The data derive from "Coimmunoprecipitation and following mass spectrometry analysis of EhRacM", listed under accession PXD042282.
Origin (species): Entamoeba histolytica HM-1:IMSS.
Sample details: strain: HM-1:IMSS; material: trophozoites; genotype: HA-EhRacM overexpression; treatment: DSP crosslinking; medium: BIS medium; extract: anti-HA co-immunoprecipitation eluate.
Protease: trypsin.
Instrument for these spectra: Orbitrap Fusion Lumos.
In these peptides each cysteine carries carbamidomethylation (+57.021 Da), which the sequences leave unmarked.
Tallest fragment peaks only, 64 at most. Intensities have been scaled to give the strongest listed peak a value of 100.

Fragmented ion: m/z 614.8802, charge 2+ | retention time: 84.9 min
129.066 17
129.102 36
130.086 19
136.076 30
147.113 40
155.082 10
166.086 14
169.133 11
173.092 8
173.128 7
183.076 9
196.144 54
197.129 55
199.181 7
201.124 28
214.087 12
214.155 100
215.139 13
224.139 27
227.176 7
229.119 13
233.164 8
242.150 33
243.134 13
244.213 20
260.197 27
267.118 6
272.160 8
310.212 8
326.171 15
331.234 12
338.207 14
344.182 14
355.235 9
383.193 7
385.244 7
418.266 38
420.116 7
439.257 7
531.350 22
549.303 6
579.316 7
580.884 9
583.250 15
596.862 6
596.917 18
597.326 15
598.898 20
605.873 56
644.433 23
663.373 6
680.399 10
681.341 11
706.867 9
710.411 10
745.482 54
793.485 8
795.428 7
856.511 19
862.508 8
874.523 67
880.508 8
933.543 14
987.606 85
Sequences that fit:
1) QIIETLLSAIK (confidence 99%)
Mods: none; Theoretical neutral mass: 1227.7438 Da; Mass error: +1.6 ppm; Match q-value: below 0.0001; Stretches of unproven order: Q1-I2
Peak annotations:
129.102 y1-H2O
130.086 y1-NH3
147.113 y1
173.128 int(LS-CO)
197.129 int(TL-H2O)
199.181 int(II-CO)
201.124 int(LS)
214.155 a2
215.139 int(TL)
224.139 b2-H2O
227.176 int(II)
242.150 b2
243.134 int(IE)
260.197 y2
272.160 int(LSA)
326.171 int(IET-H2O)
331.234 y3
338.207 b3-NH3
344.182 int(IET)
355.235 b3
385.244 int(LLSA)
418.266 y4
531.350 y5
605.873 prec-H2O 2+
644.433 y6
680.399 b6-H2O
745.482 y7
793.485 b7-H2O
856.511 y8-H2O
874.523 y8
880.508 b8-H2O
987.606 y9